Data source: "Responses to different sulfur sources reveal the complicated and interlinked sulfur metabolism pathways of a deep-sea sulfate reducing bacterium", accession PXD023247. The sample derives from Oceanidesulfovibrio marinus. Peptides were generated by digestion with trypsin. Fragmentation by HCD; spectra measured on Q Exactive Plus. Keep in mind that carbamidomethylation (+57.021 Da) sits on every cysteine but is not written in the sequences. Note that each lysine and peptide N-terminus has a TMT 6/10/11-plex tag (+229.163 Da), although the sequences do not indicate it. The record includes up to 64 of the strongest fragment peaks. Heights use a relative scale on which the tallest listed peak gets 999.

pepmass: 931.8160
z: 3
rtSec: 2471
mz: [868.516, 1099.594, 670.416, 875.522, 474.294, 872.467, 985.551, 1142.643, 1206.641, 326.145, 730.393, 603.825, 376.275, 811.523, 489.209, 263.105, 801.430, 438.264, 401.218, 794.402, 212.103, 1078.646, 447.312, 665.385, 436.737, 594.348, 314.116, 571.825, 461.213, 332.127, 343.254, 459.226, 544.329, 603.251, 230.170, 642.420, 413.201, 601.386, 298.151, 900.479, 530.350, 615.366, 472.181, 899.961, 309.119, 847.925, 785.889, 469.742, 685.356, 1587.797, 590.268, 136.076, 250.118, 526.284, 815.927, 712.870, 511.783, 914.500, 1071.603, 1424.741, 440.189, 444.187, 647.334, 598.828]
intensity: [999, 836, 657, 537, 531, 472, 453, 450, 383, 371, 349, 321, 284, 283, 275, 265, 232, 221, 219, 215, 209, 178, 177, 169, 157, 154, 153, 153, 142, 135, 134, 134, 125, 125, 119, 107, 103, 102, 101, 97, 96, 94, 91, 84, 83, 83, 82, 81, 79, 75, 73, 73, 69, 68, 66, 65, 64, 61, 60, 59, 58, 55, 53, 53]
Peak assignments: {"y1 +K": 376.275, "y2 +A": 447.312, "y3 +M(+15.99)": 594.348, "y4 +A": 665.385, "y6 +PL": 875.522, "y6 2+": 438.264, "y7 2+ +M(+15.99)": 511.783, "y9 +PS": 1206.641, "y9 2+": 603.825, "y10 2+ +Y": 685.356, "y13 2+ +PNN": 847.925, "b4": 544.329, "b5 +A": 615.366, "b6 +D": 730.393, "b7 +A": 801.430, "b8 +A": 872.467, "b9 +L": 985.551, "b10 +N": 1099.594, "b13 +PNN": 1424.741, "b14 +Y": 1587.797, "y3-CH4SO": 530.350, "y4-CH4SO": 601.386, "y6-CH4SO": 811.523, "y9-CH4SO": 1142.643, "y9-CH4SO 2+": 571.825, "y13-CH4SO 2+": 815.927, "a10": 1071.603, "int NP": 212.103, "int PSM(+15.99)-H2O": 314.116, "int NPN": 326.145, "int PSM(+15.99)": 332.127, "int NPNN": 440.189, "int PNNY": 489.209, "imm. Y": 136.076, "intact tag": 230.170}
Hits:
1. GSGIADAALNPNNYPSM(+15.99)PLAM(+15.99)AK, probability 99%
Modifications: oxidation on M17 and oxidation on M21 | Monoisotopic mass: 2792.4243 Da | Precursor mass error: +0.7 ppm | Bonds covered: 15 of 22 | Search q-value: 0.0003 | Protein: L-lactate permease (DQK91_10485, A0A6P1ZGV4) | Protein positions: 429-451 | Protein's organism: Oceanidesulfovibrio marinus | Neutral mass: 2792.426 Da | Order not shown by the fragments: G1-I4, P11-N13, P15-S16, P18-L19